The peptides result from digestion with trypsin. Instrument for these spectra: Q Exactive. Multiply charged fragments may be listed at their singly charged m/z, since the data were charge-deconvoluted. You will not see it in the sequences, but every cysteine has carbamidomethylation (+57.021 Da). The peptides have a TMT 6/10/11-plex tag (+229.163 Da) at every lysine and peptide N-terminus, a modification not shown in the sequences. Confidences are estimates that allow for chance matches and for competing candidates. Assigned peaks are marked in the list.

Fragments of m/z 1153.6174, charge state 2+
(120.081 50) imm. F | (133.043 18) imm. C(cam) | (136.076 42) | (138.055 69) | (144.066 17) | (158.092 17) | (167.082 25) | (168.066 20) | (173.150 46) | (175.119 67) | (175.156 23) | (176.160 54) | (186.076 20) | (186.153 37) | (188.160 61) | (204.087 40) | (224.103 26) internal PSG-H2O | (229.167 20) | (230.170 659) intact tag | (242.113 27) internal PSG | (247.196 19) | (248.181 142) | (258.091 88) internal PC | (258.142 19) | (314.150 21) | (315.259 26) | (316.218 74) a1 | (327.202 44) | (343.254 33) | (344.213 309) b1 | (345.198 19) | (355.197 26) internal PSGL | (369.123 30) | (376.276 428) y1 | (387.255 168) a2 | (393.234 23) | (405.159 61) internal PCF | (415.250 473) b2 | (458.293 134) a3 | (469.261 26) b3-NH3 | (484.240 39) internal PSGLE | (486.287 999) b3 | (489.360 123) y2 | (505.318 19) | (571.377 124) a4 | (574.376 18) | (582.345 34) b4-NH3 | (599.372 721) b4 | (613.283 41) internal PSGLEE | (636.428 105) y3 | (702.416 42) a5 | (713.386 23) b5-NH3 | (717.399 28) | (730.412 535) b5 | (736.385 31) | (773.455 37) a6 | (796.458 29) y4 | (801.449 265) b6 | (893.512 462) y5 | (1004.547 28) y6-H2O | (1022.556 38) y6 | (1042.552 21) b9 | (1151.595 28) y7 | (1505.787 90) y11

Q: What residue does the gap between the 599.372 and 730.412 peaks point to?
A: Between the peaks lies a gap of 131.040, matching methionine (M), for which the residue mass is 131.040.

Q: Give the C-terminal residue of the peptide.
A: Residue: lysine (K).

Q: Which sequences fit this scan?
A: NAAIMAPSGLEEPCFIK, 99%

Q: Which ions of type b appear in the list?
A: b1, b2, b3, b4, b5, b6 and b9.

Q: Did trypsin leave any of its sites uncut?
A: Zero.

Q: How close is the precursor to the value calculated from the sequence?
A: Taking 1153.6181 as the calculated m/z, the error equals -0.6 ppm.

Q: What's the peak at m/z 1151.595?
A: The peak at m/z 1151.595 comes from y7, that is, the last 7 residues (EEPCFIK), charge 1+.